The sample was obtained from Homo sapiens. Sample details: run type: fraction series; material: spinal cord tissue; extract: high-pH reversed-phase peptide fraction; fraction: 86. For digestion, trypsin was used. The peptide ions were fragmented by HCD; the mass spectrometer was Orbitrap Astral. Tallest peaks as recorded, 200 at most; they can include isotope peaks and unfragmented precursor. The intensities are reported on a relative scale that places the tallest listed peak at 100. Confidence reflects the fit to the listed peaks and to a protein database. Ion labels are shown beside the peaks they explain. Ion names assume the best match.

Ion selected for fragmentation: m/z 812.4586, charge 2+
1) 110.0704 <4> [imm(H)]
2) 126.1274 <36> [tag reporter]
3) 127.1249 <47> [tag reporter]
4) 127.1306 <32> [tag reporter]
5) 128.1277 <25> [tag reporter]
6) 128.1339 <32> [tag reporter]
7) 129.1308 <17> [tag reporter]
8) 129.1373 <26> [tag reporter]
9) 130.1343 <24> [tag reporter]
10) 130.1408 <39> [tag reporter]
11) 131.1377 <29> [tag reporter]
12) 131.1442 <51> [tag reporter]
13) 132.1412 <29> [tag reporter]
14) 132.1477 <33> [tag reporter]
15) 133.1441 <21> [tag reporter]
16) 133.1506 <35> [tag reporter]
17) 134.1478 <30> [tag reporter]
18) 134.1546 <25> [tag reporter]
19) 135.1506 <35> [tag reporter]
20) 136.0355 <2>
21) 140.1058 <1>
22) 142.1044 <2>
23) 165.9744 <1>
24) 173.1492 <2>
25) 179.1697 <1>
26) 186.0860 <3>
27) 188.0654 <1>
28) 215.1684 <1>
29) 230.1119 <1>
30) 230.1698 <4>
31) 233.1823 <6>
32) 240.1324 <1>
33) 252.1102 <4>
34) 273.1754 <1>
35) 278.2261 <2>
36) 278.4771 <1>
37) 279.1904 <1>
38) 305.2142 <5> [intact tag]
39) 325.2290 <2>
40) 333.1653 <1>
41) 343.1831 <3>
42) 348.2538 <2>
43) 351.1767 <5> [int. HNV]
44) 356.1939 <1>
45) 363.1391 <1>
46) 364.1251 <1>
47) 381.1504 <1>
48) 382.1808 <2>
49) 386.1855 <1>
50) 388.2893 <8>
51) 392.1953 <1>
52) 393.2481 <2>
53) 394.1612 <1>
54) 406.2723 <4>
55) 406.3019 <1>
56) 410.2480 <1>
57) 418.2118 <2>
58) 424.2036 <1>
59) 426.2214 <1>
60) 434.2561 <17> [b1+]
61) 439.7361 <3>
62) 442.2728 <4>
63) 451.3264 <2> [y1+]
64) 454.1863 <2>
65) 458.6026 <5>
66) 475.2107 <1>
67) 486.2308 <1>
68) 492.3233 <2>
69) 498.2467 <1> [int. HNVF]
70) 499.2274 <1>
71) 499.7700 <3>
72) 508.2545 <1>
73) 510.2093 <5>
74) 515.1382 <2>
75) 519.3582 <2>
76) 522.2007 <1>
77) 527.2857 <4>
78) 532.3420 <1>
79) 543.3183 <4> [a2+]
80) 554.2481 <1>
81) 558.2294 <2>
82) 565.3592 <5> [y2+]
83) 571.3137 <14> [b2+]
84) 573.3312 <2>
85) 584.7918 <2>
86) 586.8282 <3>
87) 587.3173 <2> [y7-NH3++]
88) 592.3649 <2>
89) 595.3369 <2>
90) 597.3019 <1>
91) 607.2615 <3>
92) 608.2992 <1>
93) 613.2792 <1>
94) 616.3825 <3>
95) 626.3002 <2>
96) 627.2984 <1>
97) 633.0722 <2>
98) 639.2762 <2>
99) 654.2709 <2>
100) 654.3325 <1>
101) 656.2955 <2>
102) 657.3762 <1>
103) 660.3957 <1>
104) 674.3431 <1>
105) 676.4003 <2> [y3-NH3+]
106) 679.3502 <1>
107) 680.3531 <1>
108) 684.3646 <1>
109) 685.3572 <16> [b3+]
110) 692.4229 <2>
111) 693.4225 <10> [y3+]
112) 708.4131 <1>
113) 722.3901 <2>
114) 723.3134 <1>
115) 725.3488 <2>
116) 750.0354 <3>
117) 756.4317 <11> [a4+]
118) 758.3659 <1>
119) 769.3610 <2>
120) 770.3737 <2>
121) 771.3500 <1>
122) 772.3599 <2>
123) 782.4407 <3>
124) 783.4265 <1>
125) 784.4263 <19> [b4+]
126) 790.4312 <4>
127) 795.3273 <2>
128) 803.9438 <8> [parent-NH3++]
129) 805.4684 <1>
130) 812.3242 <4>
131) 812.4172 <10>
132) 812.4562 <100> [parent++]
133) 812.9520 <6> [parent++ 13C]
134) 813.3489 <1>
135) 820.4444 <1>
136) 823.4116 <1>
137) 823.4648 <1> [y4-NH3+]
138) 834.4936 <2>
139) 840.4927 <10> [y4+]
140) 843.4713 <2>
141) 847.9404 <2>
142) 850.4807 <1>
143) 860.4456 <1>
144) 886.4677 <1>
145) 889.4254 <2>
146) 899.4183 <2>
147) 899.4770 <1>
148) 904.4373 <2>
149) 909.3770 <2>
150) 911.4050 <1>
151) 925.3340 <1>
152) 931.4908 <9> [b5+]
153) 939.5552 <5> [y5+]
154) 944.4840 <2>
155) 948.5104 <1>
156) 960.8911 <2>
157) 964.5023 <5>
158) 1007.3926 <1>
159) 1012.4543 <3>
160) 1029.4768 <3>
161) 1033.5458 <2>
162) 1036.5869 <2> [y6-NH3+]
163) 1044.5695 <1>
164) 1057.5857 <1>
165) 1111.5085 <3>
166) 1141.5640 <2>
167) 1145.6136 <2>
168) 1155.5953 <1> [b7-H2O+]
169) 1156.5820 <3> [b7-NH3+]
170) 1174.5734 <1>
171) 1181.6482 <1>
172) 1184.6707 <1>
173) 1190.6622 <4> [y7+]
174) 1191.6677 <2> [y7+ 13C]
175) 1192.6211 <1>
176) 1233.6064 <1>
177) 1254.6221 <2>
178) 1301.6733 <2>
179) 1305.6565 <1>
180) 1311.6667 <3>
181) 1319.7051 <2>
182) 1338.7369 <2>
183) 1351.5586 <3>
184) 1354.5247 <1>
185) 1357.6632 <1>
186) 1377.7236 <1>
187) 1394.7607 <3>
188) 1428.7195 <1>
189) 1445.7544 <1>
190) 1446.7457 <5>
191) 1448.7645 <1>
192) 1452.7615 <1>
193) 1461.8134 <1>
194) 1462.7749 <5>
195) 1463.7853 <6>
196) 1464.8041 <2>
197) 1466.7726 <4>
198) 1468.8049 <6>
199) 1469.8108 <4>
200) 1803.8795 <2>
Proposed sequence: [TMTpro]-EHNVFQNK[TMTpro]
Assignment confidence: 99%
Formula: C60[13C]14H116N16[15N]4O20
Calculated mass: 1622.9026 Da
Precursor mass error: +0.0 ppm
Backbone bonds with an ion: 7 of 7
Source protein: Kinectin (KTN1, Q86UP2)
Position in protein: 386-393
Protein's organism: Homo sapiens
Order not shown by the fragments: none